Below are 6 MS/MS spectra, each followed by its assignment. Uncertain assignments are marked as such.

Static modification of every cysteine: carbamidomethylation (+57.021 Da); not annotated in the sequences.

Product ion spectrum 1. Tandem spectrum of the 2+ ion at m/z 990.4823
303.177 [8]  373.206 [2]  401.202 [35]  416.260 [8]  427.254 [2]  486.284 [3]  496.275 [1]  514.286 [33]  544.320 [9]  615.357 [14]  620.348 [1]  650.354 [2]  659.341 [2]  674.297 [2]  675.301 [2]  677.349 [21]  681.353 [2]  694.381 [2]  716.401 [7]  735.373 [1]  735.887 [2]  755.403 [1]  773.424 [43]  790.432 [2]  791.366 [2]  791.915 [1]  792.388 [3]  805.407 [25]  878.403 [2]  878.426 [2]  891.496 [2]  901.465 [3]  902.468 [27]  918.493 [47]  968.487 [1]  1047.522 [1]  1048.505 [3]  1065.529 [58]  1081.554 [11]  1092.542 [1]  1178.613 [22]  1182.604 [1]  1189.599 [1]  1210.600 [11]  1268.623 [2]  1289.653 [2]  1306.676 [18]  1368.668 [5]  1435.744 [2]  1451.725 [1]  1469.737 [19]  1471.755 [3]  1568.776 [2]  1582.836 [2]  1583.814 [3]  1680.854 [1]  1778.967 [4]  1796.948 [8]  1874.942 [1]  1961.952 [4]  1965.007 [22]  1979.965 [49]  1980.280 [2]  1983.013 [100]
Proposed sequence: unidentified

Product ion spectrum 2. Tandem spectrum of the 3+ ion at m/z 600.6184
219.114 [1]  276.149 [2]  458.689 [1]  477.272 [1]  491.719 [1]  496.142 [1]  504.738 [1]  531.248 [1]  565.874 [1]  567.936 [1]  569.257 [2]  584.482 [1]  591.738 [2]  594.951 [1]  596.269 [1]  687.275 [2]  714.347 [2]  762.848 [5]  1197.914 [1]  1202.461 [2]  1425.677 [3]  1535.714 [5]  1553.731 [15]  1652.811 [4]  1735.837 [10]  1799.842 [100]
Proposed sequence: M[Oxidation]VQEAEKYK[hydroxyisobutyryl]AEDEK
Reliability: doubtful
Competing matches: M[Oxidation]VQEAEK[hydroxyisobutyryl]YKAEDEK (doubtful)
Ions assigned for the leading candidate:
mz,ion
1799.842,prec
1553.731,y12
1535.714,y12-H2O
762.848,b12^2+
1652.811,y13
1425.677,y11
687.275,b6-NH3
594.951,prec-NH3^3+
219.114,a2

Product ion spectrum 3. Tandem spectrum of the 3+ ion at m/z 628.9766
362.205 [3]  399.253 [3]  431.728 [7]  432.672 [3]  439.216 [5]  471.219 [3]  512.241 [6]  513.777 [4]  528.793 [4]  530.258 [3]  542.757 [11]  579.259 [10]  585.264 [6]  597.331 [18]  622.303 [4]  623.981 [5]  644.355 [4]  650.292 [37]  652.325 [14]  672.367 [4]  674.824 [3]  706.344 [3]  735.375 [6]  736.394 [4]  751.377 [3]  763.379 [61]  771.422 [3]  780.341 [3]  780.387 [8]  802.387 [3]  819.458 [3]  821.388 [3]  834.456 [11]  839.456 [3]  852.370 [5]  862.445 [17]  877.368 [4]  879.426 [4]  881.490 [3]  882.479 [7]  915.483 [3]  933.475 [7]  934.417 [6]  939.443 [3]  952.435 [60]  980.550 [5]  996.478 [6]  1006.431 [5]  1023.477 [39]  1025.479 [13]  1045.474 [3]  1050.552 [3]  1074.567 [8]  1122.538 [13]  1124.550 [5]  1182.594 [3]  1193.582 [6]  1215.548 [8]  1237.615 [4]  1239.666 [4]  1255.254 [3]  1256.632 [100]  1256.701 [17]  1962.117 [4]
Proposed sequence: GCFK[hydroxyisobutyryl]AIVAGDQNVEYK
Reliability: fairly confident
Competing matches: nothing close
Mods: hydroxyisobutyrylation on K4 | Calculated monoisotopic mass: 1883.9087 Da | Precursor error: -0.4 ppm | Share of listed intensity explained: 50% | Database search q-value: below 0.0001 | Protein: Four and a half LIM domains protein 1 (Fhl1, P97447) | Location: 103-118 | Species: Mus musculus
Ions assigned:
mz,ion
763.379,b6
952.435,y8
1023.477,y9
650.292,b5
862.445,b7
652.325,y5
1122.538,y10
834.456,a7
579.259,b4
780.387,y6
933.475,b8
431.728,b7^2+
934.417,y8-H2O
512.241,y9^2+
1006.431,y9-NH3
439.216,y3
622.303,a5
915.483,b8-H2O
471.219,internal QNVE
362.205,internal FK[hydroxyisobutyryl]

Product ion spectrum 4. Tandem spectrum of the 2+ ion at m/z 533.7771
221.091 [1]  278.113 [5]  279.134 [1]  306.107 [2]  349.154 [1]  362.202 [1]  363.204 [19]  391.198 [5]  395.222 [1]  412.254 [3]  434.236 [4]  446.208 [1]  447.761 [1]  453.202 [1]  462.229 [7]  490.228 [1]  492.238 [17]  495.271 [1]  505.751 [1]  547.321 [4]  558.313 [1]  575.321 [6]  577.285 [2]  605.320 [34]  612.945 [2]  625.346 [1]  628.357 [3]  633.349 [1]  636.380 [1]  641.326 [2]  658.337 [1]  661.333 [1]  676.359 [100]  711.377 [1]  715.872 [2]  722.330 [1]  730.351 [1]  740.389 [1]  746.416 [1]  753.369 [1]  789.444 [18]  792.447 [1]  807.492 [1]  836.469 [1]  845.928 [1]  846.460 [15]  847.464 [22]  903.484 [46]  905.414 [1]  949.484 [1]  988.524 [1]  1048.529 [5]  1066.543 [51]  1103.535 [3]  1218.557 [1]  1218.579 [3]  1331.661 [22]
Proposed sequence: unidentified

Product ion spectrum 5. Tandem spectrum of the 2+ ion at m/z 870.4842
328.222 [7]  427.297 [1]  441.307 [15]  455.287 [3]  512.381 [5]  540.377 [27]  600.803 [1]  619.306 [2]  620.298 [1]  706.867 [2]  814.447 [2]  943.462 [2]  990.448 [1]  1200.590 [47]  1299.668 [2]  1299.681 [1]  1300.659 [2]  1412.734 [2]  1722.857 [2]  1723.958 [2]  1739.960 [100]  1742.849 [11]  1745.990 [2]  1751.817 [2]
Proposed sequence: LK[hydroxyisobutyryl]LVPLNQESVEER
Reliability: tentative
Competing matches: nothing close
Ions assigned:
mz,ion
1739.960,prec
1200.590,y10
540.377,b4
441.307,b3
328.222,b2
512.381,a4
619.306,y5
1412.734,y12
1299.668,y11
706.867,y12^2+
990.448,y8
600.803,y10^2+

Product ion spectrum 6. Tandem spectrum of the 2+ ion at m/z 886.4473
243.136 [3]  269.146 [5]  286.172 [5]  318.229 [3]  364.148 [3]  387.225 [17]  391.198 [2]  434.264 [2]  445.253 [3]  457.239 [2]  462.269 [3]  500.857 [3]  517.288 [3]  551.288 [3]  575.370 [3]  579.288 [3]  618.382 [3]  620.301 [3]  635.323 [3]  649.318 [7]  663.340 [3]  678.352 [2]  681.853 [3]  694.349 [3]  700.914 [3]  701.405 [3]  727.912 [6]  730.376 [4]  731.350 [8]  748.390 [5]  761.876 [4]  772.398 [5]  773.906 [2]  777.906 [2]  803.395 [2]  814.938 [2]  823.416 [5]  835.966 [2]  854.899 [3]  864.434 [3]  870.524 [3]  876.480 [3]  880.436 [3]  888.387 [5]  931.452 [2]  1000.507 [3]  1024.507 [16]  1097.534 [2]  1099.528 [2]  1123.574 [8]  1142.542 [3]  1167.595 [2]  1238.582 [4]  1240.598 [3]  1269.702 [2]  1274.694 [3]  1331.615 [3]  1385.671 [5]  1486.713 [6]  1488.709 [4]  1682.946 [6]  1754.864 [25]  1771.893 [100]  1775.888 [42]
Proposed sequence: AK[hydroxyisobutyryl]TFDVSNFQNSSIK
Reliability: fairly confident
Competing matches: nothing close
Mods: hydroxyisobutyrylation on K2 | Calculated monoisotopic mass: 1770.8788 Da | Precursor error: +0.7 ppm | Share of listed intensity explained: 50% | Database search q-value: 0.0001 | Protein: Angiotensin-converting enzyme (Ace, P09470) | Location: 709-723 | Species: Mus musculus
Ions assigned:
mz,ion
1771.893,prec
387.225,b3
1024.507,y9
731.350,b6-NH3
1123.574,y10
649.318,b5
1486.713,y13
286.172,b2
748.390,b6
1385.671,y12
269.146,b2-NH3
823.416,y7
1238.582,y11
730.376,b6-H2O
364.148,internal TFD
434.264,y4
931.452,b8-H2O

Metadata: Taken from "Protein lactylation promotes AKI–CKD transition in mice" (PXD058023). Species of origin: Mus musculus. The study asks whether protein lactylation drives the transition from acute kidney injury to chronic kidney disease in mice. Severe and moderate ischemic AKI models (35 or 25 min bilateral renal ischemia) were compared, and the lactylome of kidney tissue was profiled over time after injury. The protein sample was treated with trypsin for digestion. Run on timsTOF Pro. Where isotope peaks gave a fragment's charge, it was converted to its singly charged m/z.